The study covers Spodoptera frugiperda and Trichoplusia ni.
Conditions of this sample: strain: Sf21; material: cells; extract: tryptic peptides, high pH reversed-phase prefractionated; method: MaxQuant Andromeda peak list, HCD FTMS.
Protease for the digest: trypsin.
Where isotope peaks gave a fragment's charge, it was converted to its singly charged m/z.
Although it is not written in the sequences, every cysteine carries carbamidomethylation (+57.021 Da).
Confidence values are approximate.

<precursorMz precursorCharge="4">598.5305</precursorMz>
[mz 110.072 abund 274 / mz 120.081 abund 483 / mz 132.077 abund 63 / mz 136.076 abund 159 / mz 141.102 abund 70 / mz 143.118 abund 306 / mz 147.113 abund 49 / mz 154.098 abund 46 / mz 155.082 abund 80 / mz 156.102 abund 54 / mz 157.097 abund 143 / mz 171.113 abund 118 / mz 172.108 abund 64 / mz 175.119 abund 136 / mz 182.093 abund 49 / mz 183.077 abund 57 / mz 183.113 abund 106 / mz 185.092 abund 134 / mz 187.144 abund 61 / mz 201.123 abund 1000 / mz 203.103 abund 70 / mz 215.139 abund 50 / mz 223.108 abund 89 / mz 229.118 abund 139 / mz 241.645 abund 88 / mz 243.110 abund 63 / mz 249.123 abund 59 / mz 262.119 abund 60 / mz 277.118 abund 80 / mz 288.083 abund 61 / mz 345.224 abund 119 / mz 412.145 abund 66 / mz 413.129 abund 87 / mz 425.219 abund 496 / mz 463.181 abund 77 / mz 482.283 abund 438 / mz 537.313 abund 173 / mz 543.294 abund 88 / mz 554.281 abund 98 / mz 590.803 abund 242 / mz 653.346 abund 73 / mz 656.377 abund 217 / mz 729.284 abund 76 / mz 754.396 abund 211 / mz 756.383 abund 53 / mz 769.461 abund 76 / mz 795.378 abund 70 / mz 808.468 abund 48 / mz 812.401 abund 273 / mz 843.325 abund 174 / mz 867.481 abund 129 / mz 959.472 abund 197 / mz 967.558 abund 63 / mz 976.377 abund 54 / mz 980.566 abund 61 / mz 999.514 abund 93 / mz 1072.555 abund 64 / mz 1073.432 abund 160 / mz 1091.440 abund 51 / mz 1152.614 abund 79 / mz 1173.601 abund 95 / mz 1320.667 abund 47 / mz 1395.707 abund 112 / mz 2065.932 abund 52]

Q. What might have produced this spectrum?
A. DLPSYDEHNFTLFNTDHGIR
Match confidence: confident, 99%

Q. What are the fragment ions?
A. Imm-H (110.072), Imm-F (120.081), Imm-Y (136.076), GI-CO internal (143.118), PS-CO internal (157.097), GI internal (171.113), y1 (175.119), PS internal (185.092), TL-CO internal (187.144), a2 (201.123), TL internal (215.139), b2 (229.118), y4²⁺ (241.645), FT internal (249.123), NF internal (262.119), y3 (345.224), PSYD internal (463.181), y4 (482.283), PSYDEH internal (729.284), y7-NH3 (795.378), y7 (812.401), y8 (959.472), y9 (1072.555), y10 (1173.601), y11 (1320.667), y17 (2065.932)

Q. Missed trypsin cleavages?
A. There are none.